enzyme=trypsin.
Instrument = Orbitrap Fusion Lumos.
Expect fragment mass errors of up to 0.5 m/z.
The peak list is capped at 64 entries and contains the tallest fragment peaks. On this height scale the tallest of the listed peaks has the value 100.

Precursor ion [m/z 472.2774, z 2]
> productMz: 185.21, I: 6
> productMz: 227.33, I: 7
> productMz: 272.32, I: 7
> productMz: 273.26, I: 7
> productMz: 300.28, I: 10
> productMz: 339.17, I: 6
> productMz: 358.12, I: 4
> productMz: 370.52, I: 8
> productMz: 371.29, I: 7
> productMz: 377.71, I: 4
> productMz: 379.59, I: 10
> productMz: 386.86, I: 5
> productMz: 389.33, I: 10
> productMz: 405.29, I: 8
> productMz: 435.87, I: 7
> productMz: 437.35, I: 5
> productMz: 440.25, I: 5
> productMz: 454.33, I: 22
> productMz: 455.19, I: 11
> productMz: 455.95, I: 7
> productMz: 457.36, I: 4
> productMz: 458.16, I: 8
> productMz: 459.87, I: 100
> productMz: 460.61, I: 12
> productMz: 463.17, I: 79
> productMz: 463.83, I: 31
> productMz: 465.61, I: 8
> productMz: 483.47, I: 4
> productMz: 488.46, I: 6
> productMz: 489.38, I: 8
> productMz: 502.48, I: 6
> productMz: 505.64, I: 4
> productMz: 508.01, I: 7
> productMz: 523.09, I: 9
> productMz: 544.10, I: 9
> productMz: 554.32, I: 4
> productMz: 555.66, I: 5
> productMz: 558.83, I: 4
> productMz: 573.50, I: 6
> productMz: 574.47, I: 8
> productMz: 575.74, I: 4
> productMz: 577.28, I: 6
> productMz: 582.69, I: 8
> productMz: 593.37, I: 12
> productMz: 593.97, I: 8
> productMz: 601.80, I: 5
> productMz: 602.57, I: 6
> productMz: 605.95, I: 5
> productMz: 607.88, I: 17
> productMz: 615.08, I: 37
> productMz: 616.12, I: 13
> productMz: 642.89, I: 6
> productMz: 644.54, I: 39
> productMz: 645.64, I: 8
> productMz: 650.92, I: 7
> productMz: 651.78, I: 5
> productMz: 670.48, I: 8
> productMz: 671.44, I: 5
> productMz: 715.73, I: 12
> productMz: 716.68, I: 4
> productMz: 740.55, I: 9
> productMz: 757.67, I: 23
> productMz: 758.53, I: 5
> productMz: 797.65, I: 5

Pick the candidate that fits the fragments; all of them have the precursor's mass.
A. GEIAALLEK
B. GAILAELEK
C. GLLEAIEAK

A - GEIAALLEK.

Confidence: 98%
Peaks accounted for: a3 (272.32), b3 (300.28), y7-H2O^2+ (370.52), y7^2+ (379.59), y3 (389.33), precursor-H2O^2+ (463.17), y4 (502.48), y5 (573.50), y6 (644.54), y6 13C (645.64), y7-NH3 (740.55), y7 (757.67), y7 13C (758.53), b8 (797.65)